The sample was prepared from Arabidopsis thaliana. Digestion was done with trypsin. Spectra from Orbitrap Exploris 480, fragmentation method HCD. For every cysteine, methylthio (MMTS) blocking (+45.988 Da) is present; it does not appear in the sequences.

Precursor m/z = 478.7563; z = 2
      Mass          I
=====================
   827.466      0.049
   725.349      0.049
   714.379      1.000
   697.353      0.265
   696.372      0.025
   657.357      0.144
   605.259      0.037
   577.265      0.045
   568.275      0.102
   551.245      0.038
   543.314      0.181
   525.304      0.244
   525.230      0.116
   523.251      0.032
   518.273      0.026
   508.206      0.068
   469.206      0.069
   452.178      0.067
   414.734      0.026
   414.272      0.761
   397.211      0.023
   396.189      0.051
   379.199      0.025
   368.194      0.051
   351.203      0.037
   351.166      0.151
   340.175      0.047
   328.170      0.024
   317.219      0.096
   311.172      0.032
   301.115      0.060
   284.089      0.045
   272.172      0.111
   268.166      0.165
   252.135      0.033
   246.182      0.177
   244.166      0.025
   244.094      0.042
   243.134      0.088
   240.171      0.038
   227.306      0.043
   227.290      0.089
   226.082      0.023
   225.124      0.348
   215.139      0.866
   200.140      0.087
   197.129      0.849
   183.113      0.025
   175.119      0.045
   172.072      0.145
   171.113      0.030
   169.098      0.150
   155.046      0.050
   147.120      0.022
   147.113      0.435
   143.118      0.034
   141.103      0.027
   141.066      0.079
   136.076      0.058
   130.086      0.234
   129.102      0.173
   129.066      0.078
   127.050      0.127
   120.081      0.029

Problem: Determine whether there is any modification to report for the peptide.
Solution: No, nothing to report.

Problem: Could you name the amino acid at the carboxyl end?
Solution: Lysine, written K.

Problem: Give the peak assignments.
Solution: 147.113: y1 +K; 246.182: y2 +V; 317.219: y3 +A; 414.272: y4 +P; 543.314: y5 +E; 657.357: y6 +N; 714.379: y7 +G; 827.466: y8 +L; 243.134: b2 +EL; 129.102: y1-H2O; 130.086: y1-NH3; 525.304: y5-H2O; 696.372: y7-H2O; 697.353: y7-NH3; 225.124: b2-H2O; 396.189: b4-H2O; 525.230: b5-H2O; 215.139: a2; 141.103: internal PA-CO; 143.118: internal LG-CO; 169.098: internal PA; 171.113: internal LG; 172.072: internal GN; 226.082: internal NE-H2O; 244.094: internal NE; 268.166: internal PAV; 301.115: internal GNE; 397.211: internal EPAV

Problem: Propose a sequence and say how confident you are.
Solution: ELGNEPAVK
Confidence in the match: 99%
Runners-up: nothing close

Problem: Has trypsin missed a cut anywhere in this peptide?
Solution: No missed cleavages.

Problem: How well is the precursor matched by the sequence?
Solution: Computed m/z 478.7560, giving +0.6 ppm error.

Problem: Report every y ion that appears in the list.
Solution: y1, y2, y3, y4, y5, y6, y7 and y8.